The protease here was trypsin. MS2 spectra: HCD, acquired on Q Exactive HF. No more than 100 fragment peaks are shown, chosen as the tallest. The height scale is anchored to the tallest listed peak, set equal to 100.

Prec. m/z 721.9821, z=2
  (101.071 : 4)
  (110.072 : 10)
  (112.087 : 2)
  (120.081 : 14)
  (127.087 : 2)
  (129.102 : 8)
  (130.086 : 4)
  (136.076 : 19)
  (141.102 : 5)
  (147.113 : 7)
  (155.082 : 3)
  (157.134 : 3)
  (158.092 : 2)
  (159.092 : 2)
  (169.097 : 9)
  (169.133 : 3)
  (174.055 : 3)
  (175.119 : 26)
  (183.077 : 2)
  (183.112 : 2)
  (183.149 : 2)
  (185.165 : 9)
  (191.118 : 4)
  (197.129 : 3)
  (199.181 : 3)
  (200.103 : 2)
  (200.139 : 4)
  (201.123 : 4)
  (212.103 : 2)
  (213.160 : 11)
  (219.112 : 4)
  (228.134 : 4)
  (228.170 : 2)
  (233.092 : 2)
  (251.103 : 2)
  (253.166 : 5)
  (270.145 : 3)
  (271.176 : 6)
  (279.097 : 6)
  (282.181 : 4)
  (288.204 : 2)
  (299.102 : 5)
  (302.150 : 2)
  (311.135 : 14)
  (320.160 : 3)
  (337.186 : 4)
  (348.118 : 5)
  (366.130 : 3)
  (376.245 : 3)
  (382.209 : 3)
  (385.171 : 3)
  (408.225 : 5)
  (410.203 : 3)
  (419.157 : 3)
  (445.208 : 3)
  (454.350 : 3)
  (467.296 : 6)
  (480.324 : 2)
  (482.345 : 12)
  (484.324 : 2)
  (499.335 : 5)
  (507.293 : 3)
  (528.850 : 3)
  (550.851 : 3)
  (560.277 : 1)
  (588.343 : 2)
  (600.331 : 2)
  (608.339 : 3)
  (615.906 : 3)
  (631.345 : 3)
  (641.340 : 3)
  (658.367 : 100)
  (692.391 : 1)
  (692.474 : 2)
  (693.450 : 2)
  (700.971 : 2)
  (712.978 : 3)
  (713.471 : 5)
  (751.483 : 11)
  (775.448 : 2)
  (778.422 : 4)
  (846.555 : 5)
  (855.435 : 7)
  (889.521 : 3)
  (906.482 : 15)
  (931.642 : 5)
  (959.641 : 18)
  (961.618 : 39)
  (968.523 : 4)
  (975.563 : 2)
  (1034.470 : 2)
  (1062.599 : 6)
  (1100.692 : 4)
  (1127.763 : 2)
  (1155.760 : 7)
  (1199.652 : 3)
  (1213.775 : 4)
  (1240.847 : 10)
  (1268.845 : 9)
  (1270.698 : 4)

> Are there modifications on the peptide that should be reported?
No, none to report.

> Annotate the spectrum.
R-NH3 immonium 112.087
y1-NH3 158.092
y1 175.119
a2 185.165
b2 213.160
y2-NH3 271.176
y2 288.204
y7^2+ 376.245
a4 454.350
y4-NH3 467.296
b9^2+ 480.324
b4 482.345
y4 484.324
b10^2+ 528.850
y10-NH3^2+ 550.851
y11^2+ 615.906
p-H2O^2+ 712.978
p-NH3^2+ 713.471
y7 751.483
b8 846.555
a9 931.642
b9 959.641
y9 961.618
y10-NH3 1100.692
a11 1127.763
b11 1155.760
y11-NH3 1213.775
a12 1240.847
b12 1268.845

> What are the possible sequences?
IVIRPLPGLPVIR
Assignment confidence: firm

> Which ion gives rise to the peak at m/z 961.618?
m/z 961.618 is due to y9, that is, the last 9 residues (PLPGLPVIR), charge 1+.

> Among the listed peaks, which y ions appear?
y1, y2, y4, y7, y9 and y11.